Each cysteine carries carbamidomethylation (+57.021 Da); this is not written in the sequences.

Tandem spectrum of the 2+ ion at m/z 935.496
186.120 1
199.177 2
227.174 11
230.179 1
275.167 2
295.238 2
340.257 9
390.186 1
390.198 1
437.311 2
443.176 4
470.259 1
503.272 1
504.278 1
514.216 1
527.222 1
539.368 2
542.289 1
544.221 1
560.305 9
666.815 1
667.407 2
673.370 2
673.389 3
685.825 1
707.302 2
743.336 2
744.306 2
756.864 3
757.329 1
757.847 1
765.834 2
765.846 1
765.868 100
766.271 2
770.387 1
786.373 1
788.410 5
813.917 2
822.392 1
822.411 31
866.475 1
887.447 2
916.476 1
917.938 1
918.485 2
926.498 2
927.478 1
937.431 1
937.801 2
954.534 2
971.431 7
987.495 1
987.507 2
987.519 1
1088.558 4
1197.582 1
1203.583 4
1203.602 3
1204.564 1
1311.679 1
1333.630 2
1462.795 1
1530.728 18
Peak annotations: {"a_2": 199.18, "b_2": 227.17, "y_3": 275.17, "b_3": 340.26, "y_4": 390.20, "b_4": 437.31, "internal-PTED": 443.18, "y_5": 503.27, "y_6-H2O": 542.29, "internal-PTEDT": 544.22, "y_6": 560.31, "y_13^2": 666.82, "b_6": 667.41, "y_7": 673.39, "y_15-H2O^2": 756.86, "y_15^2": 765.87, "y_8": 788.41, "y_16^2": 822.41, "y_9": 916.48, "parent-H2O^2": 926.50, "y_10": 987.51, "y_11": 1088.56, "b_11": 1197.58, "y_12": 1203.58, "b_14-H2O": 1462.80, "y_15": 1530.73}
Top hit: LIIPTEDTAQDIGLDAGK (confident)
Formula: C81H136N20O30 | Calculated mass: 1868.9731 Da | Explained intensity: 78% | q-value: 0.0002 | Source protein: RING-type domain-containing protein (NEF87_002665, A0ABY6HS92) | Species: Candidatus Lokiarchaeum | Stretches of unproven order: A16-K18

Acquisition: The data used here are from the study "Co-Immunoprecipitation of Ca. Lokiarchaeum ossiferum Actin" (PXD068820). Sample from Candidatus Lokiarchaeum ossiferum. The digest was prepared with trypsin. Data acquired on timsTOF HT.